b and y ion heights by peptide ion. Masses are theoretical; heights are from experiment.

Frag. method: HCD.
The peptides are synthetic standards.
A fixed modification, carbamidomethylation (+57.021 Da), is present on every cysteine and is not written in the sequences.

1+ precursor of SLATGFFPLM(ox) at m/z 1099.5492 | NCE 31
166.053 20 y1
201.123 2 b2
272.160 2 b3
279.137 12 y2
373.208 1 b4
376.190 100 y3
430.230 2 b5
523.258 26 y4
577.298 4 b6
724.366 4 b7

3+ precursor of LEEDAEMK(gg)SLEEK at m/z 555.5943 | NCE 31
147.113 25 y1
203.103 1 y3 2+
243.134 61 b2
276.155 39 y2
372.177 9 b3
405.198 20 y3
424.230 12 y6 2+
487.203 7 b4
489.750 23 y7 2+
518.282 23 y4
554.271 5 y8 2+
558.241 6 b5
589.790 16 y9 2+
605.314 100 y5
647.303 9 y10 2+
687.283 11 b6
711.824 22 y11 2+
776.346 24 y12 2+
818.324 9 b7
847.452 54 y6
978.492 39 y7
1107.535 19 y8
1147.494 3 b9
1178.572 8 y9
1293.599 7 y10

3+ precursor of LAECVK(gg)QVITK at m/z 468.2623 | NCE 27
147.113 27 y1
185.128 38 b2
248.160 51 y2
314.171 6 b3
361.245 30 y3
408.208 6 b6 2+
415.758 19 y6 2+
460.313 21 y4
465.293 12 y7 2+
545.308 37 y8 2+
573.270 7 b5
588.372 40 y5
609.829 23 y9 2+
645.348 100 y10 2+
830.509 25 y6
929.578 17 y7
943.467 8 b7
1042.535 12 b8
1089.609 10 y8

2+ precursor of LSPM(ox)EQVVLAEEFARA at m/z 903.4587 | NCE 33
201.123 3 b2
246.156 6 y2
317.193 7 y3
445.212 3 b4
464.262 20 y4
574.254 4 b5
593.304 22 y5
702.313 3 b6
722.347 30 y6
754.874 1 y13 2+
793.384 67 y7
801.381 5 b7
803.401 76 y14 2+
846.917 3 y15 2+
900.450 3 b8
906.468 88 y8
1005.536 100 y9
1104.605 53 y10
1232.663 33 y11
1361.706 45 y12
1508.741 4 y13
1605.794 3 y14

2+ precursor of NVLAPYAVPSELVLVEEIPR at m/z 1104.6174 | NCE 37
175.119 4 y1
214.119 77 b2
272.172 16 y2
327.203 58 b3
385.256 12 y3
398.240 7 b4
514.298 12 y4
643.341 7 y5
658.356 1 b6
729.393 2 b7
742.409 6 y6
855.493 9 y7
857.475 2 y15 2+
954.562 5 y8
1067.646 9 y9
1196.688 3 y10
1283.721 4 y11
1380.773 100 y12
1479.842 13 y13
1550.879 8 y14
1713.942 3 y15
1810.995 32 y16
1882.032 3 y17